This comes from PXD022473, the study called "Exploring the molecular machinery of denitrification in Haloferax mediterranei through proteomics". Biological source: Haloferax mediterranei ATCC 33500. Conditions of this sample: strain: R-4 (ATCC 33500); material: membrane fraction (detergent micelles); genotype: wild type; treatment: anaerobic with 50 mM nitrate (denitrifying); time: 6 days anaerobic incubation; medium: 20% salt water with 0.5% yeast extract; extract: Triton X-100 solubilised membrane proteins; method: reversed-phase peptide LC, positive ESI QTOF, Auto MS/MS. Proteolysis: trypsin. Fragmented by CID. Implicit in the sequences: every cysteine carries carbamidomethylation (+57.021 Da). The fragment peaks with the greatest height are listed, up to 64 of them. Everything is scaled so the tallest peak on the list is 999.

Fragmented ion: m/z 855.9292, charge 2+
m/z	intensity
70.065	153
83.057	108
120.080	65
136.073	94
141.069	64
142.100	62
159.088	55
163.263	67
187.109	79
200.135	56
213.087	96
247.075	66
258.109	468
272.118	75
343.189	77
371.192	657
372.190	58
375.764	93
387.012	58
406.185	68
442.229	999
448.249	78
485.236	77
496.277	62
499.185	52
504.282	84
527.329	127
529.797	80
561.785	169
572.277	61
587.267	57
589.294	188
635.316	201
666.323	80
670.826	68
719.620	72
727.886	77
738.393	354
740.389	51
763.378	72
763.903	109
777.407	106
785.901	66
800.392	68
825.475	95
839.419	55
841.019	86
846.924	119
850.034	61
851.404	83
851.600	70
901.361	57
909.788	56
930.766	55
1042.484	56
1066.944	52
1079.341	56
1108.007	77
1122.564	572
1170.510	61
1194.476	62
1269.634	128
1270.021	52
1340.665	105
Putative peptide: [Carbamyl]-DVLAFPTWPHETVR
Match confidence: 35%
Lower-ranked matches: other (65%)
Neutral mass: 1709.844 Da
Peak assignments: {"imm P": 70.065, "imm F": 120.080, "b(2)": 258.109, "b(3)": 371.192, "b(4)": 442.229, "y(4)": 504.282, "y(9)^2": 561.785, "b(5)": 589.294, "y(10)^2": 635.316, "y(6)": 738.393, "precursor-18^2": 846.924, "y(9)": 1122.564, "y(10)": 1269.634, "y(11)": 1340.665}